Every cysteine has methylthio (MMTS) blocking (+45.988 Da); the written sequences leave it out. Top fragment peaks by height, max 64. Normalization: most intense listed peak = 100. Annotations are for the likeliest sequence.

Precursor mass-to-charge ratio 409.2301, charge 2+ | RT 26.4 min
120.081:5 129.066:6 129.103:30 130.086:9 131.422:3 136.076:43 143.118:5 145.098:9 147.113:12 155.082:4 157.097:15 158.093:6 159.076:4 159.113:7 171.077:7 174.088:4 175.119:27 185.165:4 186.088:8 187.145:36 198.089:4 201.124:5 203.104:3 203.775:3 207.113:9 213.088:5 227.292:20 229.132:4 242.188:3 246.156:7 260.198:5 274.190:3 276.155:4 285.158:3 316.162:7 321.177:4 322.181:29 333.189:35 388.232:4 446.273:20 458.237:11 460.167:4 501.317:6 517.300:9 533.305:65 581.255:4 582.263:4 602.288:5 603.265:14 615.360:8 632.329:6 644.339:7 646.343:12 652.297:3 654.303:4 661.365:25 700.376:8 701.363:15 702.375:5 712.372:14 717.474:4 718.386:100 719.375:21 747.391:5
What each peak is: 129.103 a2+; 157.097 b2+; 158.093 y1-NH3+; 159.076 internal SA; 175.119 y1+; 186.088 internal GQ; 201.124 internal SI; 229.132 y2-NH3+; 246.156 y2+; 285.158 b3+; 316.162 y3-NH3+; 322.181 y6-H2O++; 333.189 y3+; 446.273 y4+; 533.305 y5+; 644.339 y6-NH3+; 661.365 y6+; 700.376 y7-H2O+; 701.363 y7-NH3+; 718.386 y7+
Candidates, best first:
1) VGQSISAR (99%)
Modified residues: none | Theoretical neutral mass: 816.4454 Da | Precursor mass error: +0.3 ppm | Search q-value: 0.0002

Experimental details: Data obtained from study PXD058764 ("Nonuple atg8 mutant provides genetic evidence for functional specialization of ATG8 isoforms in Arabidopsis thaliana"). The biological source of the sample is Arabidopsis thaliana. Sample conditions: strain: Col-0; material: seedlings, 7-day-old; extract: streptavidin pull-down of biotinylated proteins, on-bead trypsin digest. Peptides were generated by digestion with trypsin. Fragmentation by HCD; spectra measured on Orbitrap Exploris 480.